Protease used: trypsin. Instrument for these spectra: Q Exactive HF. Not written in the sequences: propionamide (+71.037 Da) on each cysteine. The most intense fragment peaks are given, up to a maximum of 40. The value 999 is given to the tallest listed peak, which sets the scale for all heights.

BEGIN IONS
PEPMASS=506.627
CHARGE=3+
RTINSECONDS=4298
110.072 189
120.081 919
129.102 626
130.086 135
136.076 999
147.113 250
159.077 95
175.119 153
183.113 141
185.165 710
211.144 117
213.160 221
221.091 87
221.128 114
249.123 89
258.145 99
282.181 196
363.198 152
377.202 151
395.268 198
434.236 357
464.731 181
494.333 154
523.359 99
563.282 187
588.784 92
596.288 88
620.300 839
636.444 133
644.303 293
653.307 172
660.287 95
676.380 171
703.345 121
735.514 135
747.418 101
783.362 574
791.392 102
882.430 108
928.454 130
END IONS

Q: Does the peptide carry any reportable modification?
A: Modifications to report: none.

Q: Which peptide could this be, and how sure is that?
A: LKPLALVYGEATSR
Est. probability: 99%
Runners-up: none in contention

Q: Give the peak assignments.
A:
- 136.076: immonium Y
- 175.119: y1
- 282.181: internal PLA
- 363.198: y3
- 395.268: internal PLAL
- 434.236: y4
- 494.333: internal PLALV
- 523.359: b5
- 563.282: y5
- 620.300: y6
- 636.444: b6
- 735.514: b7
- 783.362: y7
- 882.430: y8

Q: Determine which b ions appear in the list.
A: b5, b6 and b7.